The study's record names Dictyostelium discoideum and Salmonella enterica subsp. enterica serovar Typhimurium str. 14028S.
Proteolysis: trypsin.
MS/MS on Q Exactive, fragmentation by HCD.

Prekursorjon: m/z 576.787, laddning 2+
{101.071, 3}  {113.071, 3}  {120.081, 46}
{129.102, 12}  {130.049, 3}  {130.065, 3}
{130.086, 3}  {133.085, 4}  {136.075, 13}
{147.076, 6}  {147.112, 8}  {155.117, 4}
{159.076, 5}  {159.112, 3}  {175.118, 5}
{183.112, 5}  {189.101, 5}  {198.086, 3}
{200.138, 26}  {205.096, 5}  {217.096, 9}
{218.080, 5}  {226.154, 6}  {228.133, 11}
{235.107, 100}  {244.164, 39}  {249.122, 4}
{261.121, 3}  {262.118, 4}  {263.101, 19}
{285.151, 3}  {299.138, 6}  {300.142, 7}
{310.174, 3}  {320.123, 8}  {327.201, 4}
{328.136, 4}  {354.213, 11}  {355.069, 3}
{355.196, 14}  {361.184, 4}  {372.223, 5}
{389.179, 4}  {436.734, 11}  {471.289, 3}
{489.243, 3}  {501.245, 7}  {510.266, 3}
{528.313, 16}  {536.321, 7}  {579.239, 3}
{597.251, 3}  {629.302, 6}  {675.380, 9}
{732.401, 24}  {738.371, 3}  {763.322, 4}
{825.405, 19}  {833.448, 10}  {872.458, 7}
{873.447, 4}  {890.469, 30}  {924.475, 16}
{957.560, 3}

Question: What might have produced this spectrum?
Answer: N(deam)FGTGFGVQPK
Estimated probability: 0.98

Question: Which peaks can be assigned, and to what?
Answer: 101.07 [Imm-Q]; 120.08 [Imm-F]; 129.10 [y1-H2O]; 130.09 [y1-NH3]; 147.11 [y1]; 159.08 [int GT]; 200.14 [int VQ-CO]; 205.10 [int FG]; 226.15 [y2-H2O]; 228.13 [int VQ]; 235.11 [a2]; 244.16 [y2]; 262.12 [int GFG]; 263.10 [b2]; 320.12 [b3]; 354.21 [y3-H2O]; 355.20 [y3-NH3]; 361.18 [int GFGV]; 372.22 [y3]; 436.73 [y9-H2O^2]; 471.29 [y4]; 510.27 [y10-H2O^2]; 528.31 [y5]; 675.38 [y6]; 732.40 [y7]; 833.45 [y8]; 872.46 [y9-H2O]; 873.45 [y9-NH3]; 890.47 [y9]

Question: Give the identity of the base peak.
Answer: mz=235.107; ion=a2; description=the first 2 residues (NF), charge 1+, minus CO